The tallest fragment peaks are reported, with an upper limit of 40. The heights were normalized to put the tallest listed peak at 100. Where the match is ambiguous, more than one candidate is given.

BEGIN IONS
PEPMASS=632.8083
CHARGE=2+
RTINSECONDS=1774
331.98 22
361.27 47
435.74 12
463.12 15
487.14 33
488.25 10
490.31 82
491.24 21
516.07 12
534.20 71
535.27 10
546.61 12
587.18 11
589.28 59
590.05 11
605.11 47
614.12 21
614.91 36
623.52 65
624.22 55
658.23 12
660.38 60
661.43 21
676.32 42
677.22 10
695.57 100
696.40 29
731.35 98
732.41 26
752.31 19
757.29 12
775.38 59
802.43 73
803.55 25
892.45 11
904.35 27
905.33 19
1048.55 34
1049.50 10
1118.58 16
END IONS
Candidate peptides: {"DTDMAAAVETLK": 0.99}
Mods: none
Formula: C52H89N13O21S
Calculated monoisotopic mass: 1263.6017 Da
Precursor mass error: +0.3 ppm
Matched intensity: 74%
Backbone bonds with an ion: 9 of 11
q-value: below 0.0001
Precursor neutral mass: 1263.602 Da
Fragment annotation:
331.98	b3
361.27	y3
463.12	b4
490.31	y4
491.24	y4 iso1
516.07	b5-H2O
534.20	b5
535.27	b5 iso1
587.18	b6-H2O
589.28	y5
605.11	b6
623.52	parent-H2O++
658.23	b7-H2O
660.38	y6
661.43	y6 iso1
676.32	b7
677.22	b7 iso1
731.35	y7
732.41	y7 iso1
757.29	b8-H2O
775.38	b8
802.43	y8
803.55	y8 iso1
904.35	b9
905.33	b9 iso1
1048.55	y10
1049.50	y10 iso1
1118.58	b11

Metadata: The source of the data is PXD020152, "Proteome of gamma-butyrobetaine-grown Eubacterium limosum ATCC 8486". Species: Eubacterium limosum. Conditions of this sample: strain: ATCC 8486; genome: CP019962.1; material: cells; treatment: gamma-butyrobetaine as growth substrate; dose: 50 mM; medium: defined anaerobic low salt medium. The proteins underwent trypsin digestion. Measured on Orbitrap Fusion. MS2 resolution: low (0.5 m/z tolerance).